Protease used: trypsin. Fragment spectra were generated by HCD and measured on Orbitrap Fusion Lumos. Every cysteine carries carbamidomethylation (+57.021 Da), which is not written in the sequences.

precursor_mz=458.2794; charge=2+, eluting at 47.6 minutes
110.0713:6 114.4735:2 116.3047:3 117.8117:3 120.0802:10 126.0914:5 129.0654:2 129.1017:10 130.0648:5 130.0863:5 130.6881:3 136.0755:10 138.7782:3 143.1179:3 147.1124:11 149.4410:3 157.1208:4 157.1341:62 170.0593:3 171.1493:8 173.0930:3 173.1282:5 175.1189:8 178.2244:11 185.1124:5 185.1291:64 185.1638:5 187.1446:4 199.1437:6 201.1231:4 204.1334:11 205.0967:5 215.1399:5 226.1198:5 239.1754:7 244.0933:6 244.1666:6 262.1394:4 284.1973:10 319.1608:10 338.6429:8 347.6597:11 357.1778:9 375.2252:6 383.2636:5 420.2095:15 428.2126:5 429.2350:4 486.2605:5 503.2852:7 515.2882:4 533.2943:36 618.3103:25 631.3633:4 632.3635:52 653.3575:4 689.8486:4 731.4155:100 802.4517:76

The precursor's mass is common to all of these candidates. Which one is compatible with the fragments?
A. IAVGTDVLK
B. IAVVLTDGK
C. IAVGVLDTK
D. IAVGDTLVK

Result: B, IAVVLTDGK. The b and y ion matches total 6 for A, 11 for B, 6 for C and 6 for D.

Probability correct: 99%
Identified fragments:
y1+ +K: 147.11
y2+ +G: 204.13
y3+ +D: 319.16
y4+ +T: 420.21
y5+ +L: 533.29
y6+ +V: 632.36
y7+ +V: 731.42
y8+ +A: 802.45
b2+ +IA: 185.13
b3+ +V: 284.20
b4+ +V: 383.26
y1-H2O+: 129.10
y1-NH3+: 130.09
y5-H2O+: 515.29
a2+: 157.13
VV-CO internal: 171.15
LT-CO internal: 187.14
VV internal: 199.14
LT internal: 215.14
VLTD internal: 429.24